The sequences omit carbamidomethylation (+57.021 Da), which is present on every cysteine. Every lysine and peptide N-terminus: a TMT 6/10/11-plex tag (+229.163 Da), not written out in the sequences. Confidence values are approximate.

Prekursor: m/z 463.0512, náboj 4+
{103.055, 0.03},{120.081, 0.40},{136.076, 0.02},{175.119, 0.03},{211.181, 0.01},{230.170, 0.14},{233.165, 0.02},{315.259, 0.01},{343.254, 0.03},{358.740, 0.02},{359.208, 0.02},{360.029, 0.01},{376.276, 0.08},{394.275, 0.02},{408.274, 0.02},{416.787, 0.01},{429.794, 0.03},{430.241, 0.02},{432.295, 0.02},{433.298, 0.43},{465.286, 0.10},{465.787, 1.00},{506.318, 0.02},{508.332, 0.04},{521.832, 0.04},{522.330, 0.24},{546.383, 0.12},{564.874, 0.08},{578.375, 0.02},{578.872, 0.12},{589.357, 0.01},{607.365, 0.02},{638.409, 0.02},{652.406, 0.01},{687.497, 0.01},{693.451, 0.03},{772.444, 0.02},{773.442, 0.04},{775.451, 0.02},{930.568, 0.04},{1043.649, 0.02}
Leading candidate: EKVDLLFLGK
Probability: 99%
Other contenders: none in contention
Elemental formula: C79[13C]12H152N15[15N]3O21; Bond coverage: 8 of 9; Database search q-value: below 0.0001; Precursor neutral mass: 1848.176 Da
Interpreted peaks:
{103.055, 0.03} [?],{120.081, 0.40} [Imm-F],{136.076, 0.02} [?],{175.119, 0.03} [?],{211.181, 0.01} [?],{230.170, 0.14} [intact tag],{233.165, 0.02} [?],{315.259, 0.01} [?],{343.254, 0.03} [?],{358.740, 0.02} [b2²⁺],{359.208, 0.02} [?],{360.029, 0.01} [?],{376.276, 0.08} [y1],{394.275, 0.02} [?],{408.274, 0.02} [b3²⁺],{416.787, 0.01} [?],{429.794, 0.03} [?],{430.241, 0.02} [?],{432.295, 0.02} [?],{433.298, 0.43} [y2],{465.286, 0.10} [?],{465.787, 1.00} [b4²⁺],{506.318, 0.02} [?],{508.332, 0.04} [?],{521.832, 0.04} [?],{522.330, 0.24} [b5²⁺],{546.383, 0.12} [y3],{564.874, 0.08} [?],{578.375, 0.02} [?],{578.872, 0.12} [b6²⁺],{589.357, 0.01} [?],{607.365, 0.02} [?],{638.409, 0.02} [?],{652.406, 0.01} [b7²⁺],{687.497, 0.01} [?],{693.451, 0.03} [y4],{772.444, 0.02} [?],{773.442, 0.04} [?],{775.451, 0.02} [?],{930.568, 0.04} [b4],{1043.649, 0.02} [b5]

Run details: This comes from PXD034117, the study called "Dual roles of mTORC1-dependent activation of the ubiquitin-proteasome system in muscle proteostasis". The sample comes from Mus musculus. Enzyme: trypsin. Acquisition instrument: Q Exactive HF.